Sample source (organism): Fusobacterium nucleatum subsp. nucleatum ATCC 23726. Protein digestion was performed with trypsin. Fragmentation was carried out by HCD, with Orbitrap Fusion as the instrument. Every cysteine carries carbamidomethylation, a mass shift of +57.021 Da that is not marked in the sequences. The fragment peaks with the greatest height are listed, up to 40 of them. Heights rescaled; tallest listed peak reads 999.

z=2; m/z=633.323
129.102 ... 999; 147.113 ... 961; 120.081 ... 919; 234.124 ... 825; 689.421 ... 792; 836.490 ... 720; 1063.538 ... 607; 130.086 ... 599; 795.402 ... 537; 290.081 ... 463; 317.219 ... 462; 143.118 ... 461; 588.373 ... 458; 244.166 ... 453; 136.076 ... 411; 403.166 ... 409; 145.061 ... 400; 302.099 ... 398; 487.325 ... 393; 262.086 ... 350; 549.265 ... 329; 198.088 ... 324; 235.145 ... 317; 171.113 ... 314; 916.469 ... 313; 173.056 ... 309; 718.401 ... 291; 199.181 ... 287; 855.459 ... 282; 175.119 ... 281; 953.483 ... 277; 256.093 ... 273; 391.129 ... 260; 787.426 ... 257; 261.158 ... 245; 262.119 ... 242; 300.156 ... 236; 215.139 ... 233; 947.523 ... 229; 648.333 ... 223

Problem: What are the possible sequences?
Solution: N[Deamidated]GEQFTTGLGIK [98%]

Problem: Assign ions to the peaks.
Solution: 147.11 = y1, 317.22 = y3, 487.33 = y5, 588.37 = y6, 689.42 = y7, 836.49 = y8, 173.06 = b2, 302.10 = b3, 129.10 = y1-H2O, 130.09 = y1-NH3, 947.52 = y9-NH3, 145.06 = a2, 120.08 = immonium F